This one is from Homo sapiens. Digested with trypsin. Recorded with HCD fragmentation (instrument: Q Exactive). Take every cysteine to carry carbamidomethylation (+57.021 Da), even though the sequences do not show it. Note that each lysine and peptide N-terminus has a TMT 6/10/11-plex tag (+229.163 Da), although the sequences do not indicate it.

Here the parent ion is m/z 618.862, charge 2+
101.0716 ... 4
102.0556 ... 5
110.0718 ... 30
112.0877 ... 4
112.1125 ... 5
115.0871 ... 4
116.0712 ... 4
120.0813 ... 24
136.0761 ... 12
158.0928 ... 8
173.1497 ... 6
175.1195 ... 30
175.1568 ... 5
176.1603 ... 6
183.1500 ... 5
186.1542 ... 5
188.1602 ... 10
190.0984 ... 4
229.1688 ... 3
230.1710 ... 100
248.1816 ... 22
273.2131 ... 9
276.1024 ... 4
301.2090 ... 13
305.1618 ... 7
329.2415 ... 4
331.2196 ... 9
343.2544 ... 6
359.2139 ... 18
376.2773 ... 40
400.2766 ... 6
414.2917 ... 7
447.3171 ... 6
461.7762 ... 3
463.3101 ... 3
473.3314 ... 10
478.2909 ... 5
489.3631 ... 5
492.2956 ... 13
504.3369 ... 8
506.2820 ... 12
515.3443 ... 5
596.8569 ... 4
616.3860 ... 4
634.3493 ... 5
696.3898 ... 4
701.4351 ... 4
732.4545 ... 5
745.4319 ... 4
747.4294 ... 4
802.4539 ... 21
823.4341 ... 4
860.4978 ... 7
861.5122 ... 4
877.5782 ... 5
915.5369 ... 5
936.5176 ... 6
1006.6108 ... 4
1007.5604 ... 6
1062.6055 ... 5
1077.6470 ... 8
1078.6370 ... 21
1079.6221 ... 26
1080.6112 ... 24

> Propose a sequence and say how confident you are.
ALTTEGIFR, probability 0.99

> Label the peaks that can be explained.
- y1, 175.1195
- y4, 492.2956
- y7, 823.4341
- y8, 936.5176
- b1, 301.2090
- b2, 414.2917
- b3, 515.3443
- b4, 616.3860
- b5, 745.4319
- b6, 802.4539
- b7, 915.5369
- b8, 1062.6055
- y1-NH3, 158.0928
- y2-NH3, 305.1618
- a1, 273.2131
- imm(E), 102.0556
- imm(R-NH3), 112.0877
- imm(F), 120.0813
- whole tag, 230.1710